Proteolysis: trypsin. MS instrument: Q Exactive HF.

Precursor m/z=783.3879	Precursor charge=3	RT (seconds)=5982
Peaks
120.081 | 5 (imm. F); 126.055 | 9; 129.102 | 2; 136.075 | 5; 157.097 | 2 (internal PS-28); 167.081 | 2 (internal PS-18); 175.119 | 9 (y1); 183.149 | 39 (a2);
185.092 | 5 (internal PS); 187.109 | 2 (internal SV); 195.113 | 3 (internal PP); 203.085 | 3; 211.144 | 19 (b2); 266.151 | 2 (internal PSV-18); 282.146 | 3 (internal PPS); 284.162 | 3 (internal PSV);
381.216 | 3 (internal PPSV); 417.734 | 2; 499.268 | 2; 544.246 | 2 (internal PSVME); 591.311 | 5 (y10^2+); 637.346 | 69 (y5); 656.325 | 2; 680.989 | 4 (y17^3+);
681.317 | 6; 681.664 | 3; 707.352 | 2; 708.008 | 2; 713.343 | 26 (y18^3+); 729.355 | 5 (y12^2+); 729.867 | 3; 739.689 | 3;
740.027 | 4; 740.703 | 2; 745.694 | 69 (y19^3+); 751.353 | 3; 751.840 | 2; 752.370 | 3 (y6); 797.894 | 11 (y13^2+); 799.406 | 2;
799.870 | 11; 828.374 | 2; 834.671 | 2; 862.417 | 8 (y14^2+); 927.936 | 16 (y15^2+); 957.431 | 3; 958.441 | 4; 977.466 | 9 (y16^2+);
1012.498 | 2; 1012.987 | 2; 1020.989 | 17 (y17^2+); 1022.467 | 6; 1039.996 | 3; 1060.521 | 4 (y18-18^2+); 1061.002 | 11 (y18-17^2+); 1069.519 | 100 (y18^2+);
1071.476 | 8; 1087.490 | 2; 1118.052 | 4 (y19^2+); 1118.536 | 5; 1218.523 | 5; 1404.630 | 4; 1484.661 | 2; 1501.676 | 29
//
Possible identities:
1) LPPSVMEHFETATRDPAFFR [99%]
Mods: none
Chemical formula: C107H158N28O30S
Calculated monoisotopic mass: 2347.1419 Da
Precursor error: -0.0 ppm
Explained intensity: 76%
Backbone bonds with an ion: 12 of 19
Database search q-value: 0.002
Measured neutral mass: 2347.142 Da
Peptide ends: one end was not made by the enzyme